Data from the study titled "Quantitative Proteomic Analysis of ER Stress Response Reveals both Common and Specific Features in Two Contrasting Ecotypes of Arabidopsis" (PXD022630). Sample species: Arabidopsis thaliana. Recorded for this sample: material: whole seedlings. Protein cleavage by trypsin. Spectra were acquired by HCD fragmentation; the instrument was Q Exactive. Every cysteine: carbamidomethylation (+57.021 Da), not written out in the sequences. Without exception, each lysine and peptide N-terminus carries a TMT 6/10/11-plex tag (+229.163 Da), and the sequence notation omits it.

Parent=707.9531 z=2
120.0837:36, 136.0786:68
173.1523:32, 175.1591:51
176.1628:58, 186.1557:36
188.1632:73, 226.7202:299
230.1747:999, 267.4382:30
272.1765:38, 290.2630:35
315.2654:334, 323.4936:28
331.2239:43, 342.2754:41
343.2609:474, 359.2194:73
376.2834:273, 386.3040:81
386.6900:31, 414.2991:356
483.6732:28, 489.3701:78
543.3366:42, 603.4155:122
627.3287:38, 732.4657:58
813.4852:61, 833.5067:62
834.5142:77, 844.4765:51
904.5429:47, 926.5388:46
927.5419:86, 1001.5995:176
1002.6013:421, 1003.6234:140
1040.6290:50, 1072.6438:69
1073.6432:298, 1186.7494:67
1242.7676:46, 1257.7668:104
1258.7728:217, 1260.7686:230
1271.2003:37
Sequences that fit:
- IAPATENLK 99%
Elemental formula: C58[13C]8H113N13[15N]2O18
Calculated monoisotopic mass: 1413.8597 Da
Bond coverage: 8 of 8
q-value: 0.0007
Interpreted peaks: 376.2834 y(1); 489.3701 y(2); 603.4155 y(3); 732.4657 y(4); 833.5067 y(5); 904.5429 y(6); 1001.5995 y(7); 1072.6438 y(8); 343.2609 b(1); 414.2991 b(2); 926.5388 b(7); 315.2654 a(1); 386.3040 a(2); 230.1747 intact tag